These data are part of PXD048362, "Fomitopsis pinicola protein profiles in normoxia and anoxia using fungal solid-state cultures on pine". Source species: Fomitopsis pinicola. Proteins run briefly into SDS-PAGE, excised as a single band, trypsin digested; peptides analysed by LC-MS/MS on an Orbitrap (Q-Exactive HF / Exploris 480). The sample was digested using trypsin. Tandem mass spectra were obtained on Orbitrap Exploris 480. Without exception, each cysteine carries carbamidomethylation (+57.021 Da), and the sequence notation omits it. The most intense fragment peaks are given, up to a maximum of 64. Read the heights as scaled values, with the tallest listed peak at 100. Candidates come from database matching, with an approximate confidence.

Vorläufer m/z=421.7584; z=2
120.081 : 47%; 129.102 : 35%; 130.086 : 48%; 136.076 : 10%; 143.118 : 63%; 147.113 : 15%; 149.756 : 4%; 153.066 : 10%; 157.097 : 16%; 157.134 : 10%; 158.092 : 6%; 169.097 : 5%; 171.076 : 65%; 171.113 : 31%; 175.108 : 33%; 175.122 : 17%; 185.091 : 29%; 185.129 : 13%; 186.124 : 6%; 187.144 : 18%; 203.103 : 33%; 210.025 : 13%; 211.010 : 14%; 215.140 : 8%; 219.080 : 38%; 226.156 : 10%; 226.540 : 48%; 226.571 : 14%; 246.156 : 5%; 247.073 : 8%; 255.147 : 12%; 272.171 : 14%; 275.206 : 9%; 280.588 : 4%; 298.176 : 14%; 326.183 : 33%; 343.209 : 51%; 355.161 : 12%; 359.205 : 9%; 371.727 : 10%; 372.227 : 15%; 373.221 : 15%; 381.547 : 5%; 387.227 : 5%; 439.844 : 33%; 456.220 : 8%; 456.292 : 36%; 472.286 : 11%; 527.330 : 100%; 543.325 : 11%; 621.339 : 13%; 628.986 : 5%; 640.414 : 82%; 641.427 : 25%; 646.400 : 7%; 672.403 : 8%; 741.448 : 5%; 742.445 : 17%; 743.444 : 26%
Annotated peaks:
* 175.122 = y1 +R
* 246.156 = y2 +A
* 343.209 = y3 +P
* 456.292 = y4 +L
* 527.330 = y5 +A
* 640.414 = y6 +L
* 203.103 = b2 +TT
* 387.227 = b4 +LA
* 158.092 = y1-NH3
* 326.183 = y3-NH3
* 185.091 = b2-H2O
* 298.176 = b3-H2O
* 175.108 = a2
Assignment: TTLALPAR (99%)
PTMs: none
Elemental formula: C37H67N11O11
Precursor mass error: +0.1 ppm
Order not shown by the fragments: none